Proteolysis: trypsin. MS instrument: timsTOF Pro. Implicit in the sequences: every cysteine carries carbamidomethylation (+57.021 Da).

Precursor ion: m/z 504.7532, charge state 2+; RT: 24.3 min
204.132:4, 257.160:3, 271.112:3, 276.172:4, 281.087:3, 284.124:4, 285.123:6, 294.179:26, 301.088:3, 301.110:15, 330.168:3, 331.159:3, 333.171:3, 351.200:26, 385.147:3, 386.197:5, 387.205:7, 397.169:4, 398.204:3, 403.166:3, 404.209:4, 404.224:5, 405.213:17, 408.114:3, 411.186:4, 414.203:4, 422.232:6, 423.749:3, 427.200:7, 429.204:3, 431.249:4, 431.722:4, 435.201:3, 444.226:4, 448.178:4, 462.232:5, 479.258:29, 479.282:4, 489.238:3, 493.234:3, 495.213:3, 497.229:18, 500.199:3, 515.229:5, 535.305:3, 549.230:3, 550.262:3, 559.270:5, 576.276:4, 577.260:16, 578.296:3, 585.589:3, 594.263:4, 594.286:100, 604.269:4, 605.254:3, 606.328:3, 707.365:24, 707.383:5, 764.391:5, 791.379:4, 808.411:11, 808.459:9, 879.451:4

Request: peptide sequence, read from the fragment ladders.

Precursor m/z = 504.7532, charge = 2+, neutral mass = 1007.492 Da.

y series, C-terminal residue first, counted from water plus a proton (19.018):
y2 294.179: +275.161 = a gap consistent with F + K
y3 422.232: +128.053 = Q
y4 479.258: +57.026 = G
y5 594.286: +115.028 = D
y6 707.365: +113.079 = L/I
y7 808.411: +101.046 = T
y8 879.451: +71.040 = A
Final y -> MH+: 129.05 = E

The steps fix EATLDGQ<275.161>, where a mass stands for residues that they leave open. Read L as L or I.

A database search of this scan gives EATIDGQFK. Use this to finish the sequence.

FK accounts for the 275.161 gap (calc. 275.163).
Total: 1007.492 Da calculated, 1007.492 Da from the precursor.

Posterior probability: 99%
Peak identities: y2 294.179, y3 422.232, y4 479.258, y5 594.286, y6 707.365, y7 808.411, y8 879.451, y3-H2O 404.224, y3-NH3 405.213, y4-NH3 462.232, y5-H2O 576.276, y5-NH3 577.260, y7-NH3 791.379, y8-NH3++ 431.722, b3-H2O 284.124, int. DGQ 301.110, int. DGQF 448.178